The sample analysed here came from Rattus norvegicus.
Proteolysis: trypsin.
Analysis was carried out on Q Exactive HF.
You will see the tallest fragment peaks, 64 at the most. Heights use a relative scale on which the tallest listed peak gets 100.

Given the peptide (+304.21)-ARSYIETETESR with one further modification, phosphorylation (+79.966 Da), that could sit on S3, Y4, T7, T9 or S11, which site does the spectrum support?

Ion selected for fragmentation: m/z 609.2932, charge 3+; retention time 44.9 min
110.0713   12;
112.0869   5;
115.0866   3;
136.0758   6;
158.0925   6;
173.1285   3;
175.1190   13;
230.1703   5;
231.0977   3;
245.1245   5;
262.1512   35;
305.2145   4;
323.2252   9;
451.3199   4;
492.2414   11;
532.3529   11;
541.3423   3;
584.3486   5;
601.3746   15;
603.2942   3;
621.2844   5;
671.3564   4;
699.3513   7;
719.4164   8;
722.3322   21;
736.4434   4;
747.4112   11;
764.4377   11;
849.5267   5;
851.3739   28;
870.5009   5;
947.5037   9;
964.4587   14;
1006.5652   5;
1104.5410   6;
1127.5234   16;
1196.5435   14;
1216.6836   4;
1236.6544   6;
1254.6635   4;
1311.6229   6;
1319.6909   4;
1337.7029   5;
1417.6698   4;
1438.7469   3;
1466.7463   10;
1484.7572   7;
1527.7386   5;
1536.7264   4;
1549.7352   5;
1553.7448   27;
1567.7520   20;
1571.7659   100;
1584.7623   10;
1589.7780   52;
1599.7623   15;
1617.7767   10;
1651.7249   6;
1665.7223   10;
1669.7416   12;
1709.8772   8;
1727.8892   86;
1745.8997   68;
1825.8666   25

Result: site S3, (+304.21)-ARS(+79.97)YIETETESR. Checked against b3 at 699.3513 and y9 at 1127.5234: S3 fits, no fit for Y4. The modification must be on S3, not on T7, to fit y6 at 722.3322, y7 at 851.3739 and y9 at 1127.5234. A fit to y6 at 722.3322, y7 at 851.3739 and y9 at 1127.5234 is obtained with S3 and not with T9.

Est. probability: 0.99
Interpreted peaks:
m/z 112.0869: R-NH3 immonium
m/z 136.0758: Y immonium
m/z 158.0925: y1-NH3
m/z 175.1190: y1
m/z 245.1245: y2-NH3
m/z 262.1512: y2
m/z 305.2145: intact tag
m/z 492.2414: y4
m/z 532.3529: b2
m/z 601.3746: b3-H3PO4
m/z 603.2942: b7²⁺
m/z 621.2844: y5
m/z 671.3564: a3
m/z 699.3513: b3
m/z 722.3322: y6
m/z 764.4377: b4-H3PO4
m/z 851.3739: y7
m/z 964.4587: y8
m/z 1006.5652: b6-H3PO4
m/z 1104.5410: b6
m/z 1127.5234: y9
m/z 1196.5435: y10-H3PO4
m/z 1236.6544: b8-H3PO4
m/z 1337.7029: b9-H3PO4
m/z 1417.6698: b9-H2O
m/z 1466.7463: b10-H3PO4
m/z 1825.8666: precursor